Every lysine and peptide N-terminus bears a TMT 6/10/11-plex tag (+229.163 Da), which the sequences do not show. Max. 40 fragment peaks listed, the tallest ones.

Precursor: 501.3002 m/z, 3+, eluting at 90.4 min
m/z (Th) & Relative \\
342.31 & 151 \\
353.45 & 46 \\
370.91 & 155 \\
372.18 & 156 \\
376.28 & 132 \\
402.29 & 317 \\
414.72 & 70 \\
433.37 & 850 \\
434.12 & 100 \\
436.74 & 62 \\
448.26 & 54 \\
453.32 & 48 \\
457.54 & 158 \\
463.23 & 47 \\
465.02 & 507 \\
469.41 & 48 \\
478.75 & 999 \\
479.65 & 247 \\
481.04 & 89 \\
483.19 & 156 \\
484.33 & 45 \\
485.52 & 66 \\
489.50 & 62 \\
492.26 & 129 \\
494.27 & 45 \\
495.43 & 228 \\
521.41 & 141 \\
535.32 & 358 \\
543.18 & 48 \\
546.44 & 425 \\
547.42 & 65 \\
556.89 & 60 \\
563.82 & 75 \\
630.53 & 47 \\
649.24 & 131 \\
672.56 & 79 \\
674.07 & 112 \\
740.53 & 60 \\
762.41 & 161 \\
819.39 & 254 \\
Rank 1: YGQAIGHIGK (prob. 99%)
PTMs: only the fixed ones
Monoisotopic mass: 1500.8818 Da
Error: -2.0 ppm
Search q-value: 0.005
Measured neutral mass: 1500.879 Da
Assigned peaks: b7++ (478.75) | y2 (433.37) | y3 (546.44) | b8++ (535.32) | b6 (819.39) | precursor-H2O+++ (495.43) | b5 (762.41) | y5++ or y9+++ (370.91) | y4++ (342.31) | y1 (376.28) | b4 (649.24) | b9++ (563.82) | y3 isotope (547.42) | y5 (740.53)

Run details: For digestion, trypsin was used. Acquired on Orbitrap Fusion Lumos with CID. Fragments were measured at unit resolution, so match them within 0.5 m/z.